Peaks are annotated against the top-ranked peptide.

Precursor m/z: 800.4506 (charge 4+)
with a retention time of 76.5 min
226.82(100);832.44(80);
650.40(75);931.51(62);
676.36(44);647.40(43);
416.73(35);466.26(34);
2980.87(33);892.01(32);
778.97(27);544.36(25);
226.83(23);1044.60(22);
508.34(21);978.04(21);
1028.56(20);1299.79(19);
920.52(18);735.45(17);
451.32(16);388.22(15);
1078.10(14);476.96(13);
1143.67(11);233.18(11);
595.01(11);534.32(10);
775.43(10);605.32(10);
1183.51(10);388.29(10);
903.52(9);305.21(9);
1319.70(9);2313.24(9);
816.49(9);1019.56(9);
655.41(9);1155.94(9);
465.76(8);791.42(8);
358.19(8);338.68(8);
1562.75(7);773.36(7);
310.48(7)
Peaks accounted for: 305.21 intact tag | 451.32 y1 | 508.34 y2 | 544.36 y4++ | 595.01 y11+++ | 605.32 b3 | 650.40 y6++ | 655.41 y3 | 676.36 b4 | 735.45 y8++ | 775.43 b5 | 778.97 y9++ | 832.44 b6 | 892.01 y11++ | 903.52 a7 | 920.52 y12++ | 931.51 b7 | 978.04 y13++ | 1019.56 y14-H2O++ | 1028.56 y14++ | 1044.60 b8 | 1078.10 y15++ | 1143.67 b9 | 1299.79 y6
Best hit: (+304.21)-NEGAVGVIVTN(+0.98)GPESGLPDK(+304.21)FGK(+304.21)
How sure: 99%
Modifications: a TMTpro tag on the N-terminus, deamidation on N11, a TMTpro tag on K20 and a TMTpro tag on K23
Chemical formula: C124[13C]21H235N29[15N]6O44
Error: -0.7 ppm
Explained intensity: 58%
Bonds covered: 17 of 22
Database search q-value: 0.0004
Species: Bdellovibrio bacteriovorus
Observed mass: 3197.773 Da
Residues the ladder does not order: N1-G3, P13-E14, G16-L17, P18-D19

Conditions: Enzyme: trypsin. Mass spectrometer used: Orbitrap Fusion Lumos.